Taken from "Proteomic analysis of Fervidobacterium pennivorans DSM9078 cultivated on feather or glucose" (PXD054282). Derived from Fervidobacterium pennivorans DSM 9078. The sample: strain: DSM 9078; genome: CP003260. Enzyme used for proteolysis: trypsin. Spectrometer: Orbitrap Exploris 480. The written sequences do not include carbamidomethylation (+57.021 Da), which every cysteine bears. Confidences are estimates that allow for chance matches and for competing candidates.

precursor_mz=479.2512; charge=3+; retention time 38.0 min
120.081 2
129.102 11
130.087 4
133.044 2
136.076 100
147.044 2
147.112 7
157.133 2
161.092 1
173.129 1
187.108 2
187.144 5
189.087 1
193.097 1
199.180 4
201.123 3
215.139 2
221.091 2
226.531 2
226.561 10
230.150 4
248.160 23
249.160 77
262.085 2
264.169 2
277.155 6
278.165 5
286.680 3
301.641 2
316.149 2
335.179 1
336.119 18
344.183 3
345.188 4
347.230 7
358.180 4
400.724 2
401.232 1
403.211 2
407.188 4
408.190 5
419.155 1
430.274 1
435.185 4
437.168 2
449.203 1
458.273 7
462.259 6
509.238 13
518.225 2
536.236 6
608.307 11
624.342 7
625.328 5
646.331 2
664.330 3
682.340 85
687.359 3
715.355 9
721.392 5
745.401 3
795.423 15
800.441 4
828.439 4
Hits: {"STRIPCLVTCTK": "confident"}
Mods: only the fixed ones
Calculated mass: 1434.7323 Da
Precursor error: -0.4 ppm
Explained intensity: 24%
Cleavages seen: 10 of 11
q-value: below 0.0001
Protein: Electron transfer flavoprotein, beta subunit (Ferpe_1161, H9UCL7)
Protein positions: 169-180
Precursor neutral mass: 1434.732 Da
Cleavage: one end was not made by the enzyme
Interpreted peaks:
129.102	y1-H2O
130.087	y1-NH3
133.044	Imm-C(cam)
147.112	y1
161.092	a2
189.087	b2
230.150	y2-H2O
248.160	y2
278.165	b5 2+
345.188	b3
358.180	b6 2+
408.190	y3
430.274	a4
458.273	b4
509.238	y4
608.307	y5
687.359	a6
715.355	b6
721.392	y6
800.441	a7
828.439	b7